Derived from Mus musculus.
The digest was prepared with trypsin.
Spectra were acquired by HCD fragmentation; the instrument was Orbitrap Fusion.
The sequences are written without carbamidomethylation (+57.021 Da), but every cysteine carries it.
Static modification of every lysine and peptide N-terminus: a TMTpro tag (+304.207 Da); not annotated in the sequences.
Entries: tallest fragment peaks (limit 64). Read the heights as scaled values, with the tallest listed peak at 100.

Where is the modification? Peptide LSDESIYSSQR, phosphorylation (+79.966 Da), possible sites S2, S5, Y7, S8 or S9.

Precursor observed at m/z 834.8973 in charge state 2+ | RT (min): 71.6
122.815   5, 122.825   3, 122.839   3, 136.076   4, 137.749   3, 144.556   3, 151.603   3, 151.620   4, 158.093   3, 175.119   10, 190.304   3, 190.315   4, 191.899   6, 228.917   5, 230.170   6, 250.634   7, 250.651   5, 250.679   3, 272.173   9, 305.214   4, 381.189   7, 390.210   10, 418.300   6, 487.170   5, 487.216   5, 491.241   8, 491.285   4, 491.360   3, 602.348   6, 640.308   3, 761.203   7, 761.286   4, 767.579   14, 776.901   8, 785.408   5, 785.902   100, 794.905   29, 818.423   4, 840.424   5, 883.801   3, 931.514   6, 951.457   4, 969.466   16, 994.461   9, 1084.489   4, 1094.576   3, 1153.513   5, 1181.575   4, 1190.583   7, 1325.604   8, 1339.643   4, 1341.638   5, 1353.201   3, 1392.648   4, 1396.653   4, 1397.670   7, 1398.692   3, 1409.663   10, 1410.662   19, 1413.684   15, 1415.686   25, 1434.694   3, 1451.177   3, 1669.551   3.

The signal assigned to y7 at 840.424, y8 at 969.466 and y9 at 1084.489 is compatible with S2 and not with S5. With the modification on S2 there is a fit to y7 at 840.424, y8 at 969.466 and y9 at 1084.489; with it on Y7 there is not. The ions y7 at 840.424, y8 at 969.466 and y9 at 1084.489 fit S2 and not S8. The modified residue is S2: LS[Phospho]DESIYSSQR.

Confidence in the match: 0.99
Assignments: 785.902 is parent-H3PO4++ | 969.466 is y8 | 390.210 is y3 | 175.119 is y1 | 418.300 is b1 | 602.348 is b3-H3PO4 | 931.514 is b6-H3PO4 | 840.424 is y7 | 1153.513 is y10-H3PO4 | 305.214 is tag ion | 818.423 is b5-H3PO4 | 951.457 is y8-H2O | 1084.489 is y9 | 136.076 is Y immonium | 640.308 is y5 | 158.093 is y1-NH3 | 1094.576 is b7-H3PO4